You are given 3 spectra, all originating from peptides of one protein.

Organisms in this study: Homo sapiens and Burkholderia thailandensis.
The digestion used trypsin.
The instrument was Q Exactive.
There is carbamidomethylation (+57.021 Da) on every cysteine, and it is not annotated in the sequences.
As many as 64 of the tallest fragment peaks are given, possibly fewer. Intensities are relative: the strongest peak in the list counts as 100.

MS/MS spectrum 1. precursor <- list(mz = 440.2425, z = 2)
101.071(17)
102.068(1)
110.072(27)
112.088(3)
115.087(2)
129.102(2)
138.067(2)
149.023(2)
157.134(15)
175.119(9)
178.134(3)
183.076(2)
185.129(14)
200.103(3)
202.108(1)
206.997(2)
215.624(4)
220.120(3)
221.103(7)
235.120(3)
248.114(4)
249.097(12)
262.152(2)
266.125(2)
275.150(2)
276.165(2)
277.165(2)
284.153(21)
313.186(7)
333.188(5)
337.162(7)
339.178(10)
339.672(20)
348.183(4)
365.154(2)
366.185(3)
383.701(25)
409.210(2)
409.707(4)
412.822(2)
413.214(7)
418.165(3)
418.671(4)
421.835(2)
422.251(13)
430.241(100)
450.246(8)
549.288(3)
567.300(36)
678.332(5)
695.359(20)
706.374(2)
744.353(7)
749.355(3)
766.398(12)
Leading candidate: IAQHPGTR (prob. 99%)
Identified fragments:
- 101.071: imm(Q)
- 110.072: imm(H)
- 112.088: imm(R-NH3)
- 157.134: a(2)
- 175.119: y(1)
- 185.129: b(2)
- 200.103: internal-AQ
- 215.624: y(4)++
- 235.120: internal-HP
- 266.125: internal-QH
- 275.150: y(5)-H2O++
- 276.165: y(2)
- 284.153: y(5)++
- 313.186: b(3)
- 333.188: y(3)
- 337.162: internal-AQH
- 339.178: y(6)-H2O++
- 339.672: y(6)-NH3++
- 348.183: y(6)++
- 383.701: y(7)++
- 413.214: y(4)-NH3
- 422.251: a(4)
- 430.241: y(4)
- 450.246: b(4)
- 549.288: y(5)-H2O
- 567.300: y(5)
- 678.332: y(6)-NH3
- 695.359: y(6)
- 766.398: y(7)

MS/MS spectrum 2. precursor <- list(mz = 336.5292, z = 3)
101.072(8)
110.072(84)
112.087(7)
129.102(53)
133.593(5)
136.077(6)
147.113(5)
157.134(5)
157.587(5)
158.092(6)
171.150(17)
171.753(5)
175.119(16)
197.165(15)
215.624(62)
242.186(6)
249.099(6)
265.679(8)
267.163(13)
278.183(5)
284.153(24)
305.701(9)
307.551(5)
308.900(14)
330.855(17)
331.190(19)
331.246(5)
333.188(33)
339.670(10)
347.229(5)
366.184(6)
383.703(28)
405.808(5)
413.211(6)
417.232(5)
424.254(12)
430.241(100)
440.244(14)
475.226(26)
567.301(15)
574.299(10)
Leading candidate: KIAQHPGTR (prob. 99%)
Identified fragments:
- 101.072: imm(Q)
- 110.072: imm(H)
- 112.087: imm(R-NH3)
- 158.092: y(1)-NH3
- 175.119: y(1)
- 215.624: y(4)++
- 242.186: b(2)
- 284.153: y(5)++
- 330.855: prec-NH3+++
- 331.190: prec-NH3+++ isotope
- 333.188: y(3)
- 339.670: y(6)-NH3++
- 383.703: y(7)++
- 413.211: y(4)-NH3
- 417.232: b(8)++
- 424.254: b(4)-NH3
- 430.241: y(4)
- 440.244: y(8)++
- 567.301: y(5)

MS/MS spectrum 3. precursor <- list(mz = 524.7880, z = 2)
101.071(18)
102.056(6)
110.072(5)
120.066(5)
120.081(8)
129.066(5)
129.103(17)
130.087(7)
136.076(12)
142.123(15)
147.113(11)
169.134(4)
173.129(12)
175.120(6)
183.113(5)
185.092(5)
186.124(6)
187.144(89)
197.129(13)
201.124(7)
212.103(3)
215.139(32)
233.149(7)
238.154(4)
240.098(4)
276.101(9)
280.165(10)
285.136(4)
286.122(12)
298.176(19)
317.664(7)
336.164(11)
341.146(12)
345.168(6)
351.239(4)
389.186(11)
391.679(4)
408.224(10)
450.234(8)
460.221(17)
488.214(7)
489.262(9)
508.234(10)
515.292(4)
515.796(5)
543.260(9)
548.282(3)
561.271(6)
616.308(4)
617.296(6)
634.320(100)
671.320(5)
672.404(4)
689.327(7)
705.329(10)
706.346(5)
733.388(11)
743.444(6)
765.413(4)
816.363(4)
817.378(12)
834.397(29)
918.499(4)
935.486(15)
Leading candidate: ITTVPENFK (prob. 99%)
Identified fragments:
- 102.056: imm(E)
- 120.081: imm(F)
- 129.103: y(1)-H2O
- 130.087: y(1)-NH3
- 147.113: y(1)
- 173.129: internal-TV-CO
- 183.113: internal-TV-H2O
- 187.144: a(2)
- 197.129: b(2)-H2O
- 201.124: internal-TV
- 215.139: b(2)
- 298.176: b(3)-H2O
- 317.664: y(5)++
- 341.146: internal-PEN
- 408.224: y(3)
- 488.214: internal-PENF
- 616.308: y(5)-H2O
- 617.296: y(5)-NH3
- 634.320: y(5)
- 733.388: y(6)
- 935.486: y(8)

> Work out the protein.
2-oxoglutarate dehydrogenase E1 component (sucA, A0AAW9D6F2, Burkholderia thailandensis).

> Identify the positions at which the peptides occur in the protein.
KIAQHPGTR (479-487), IAQHPGTR (480-487), ITTVPENFK (566-574).

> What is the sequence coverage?
Coverage: 18 of 950 residues, 2%.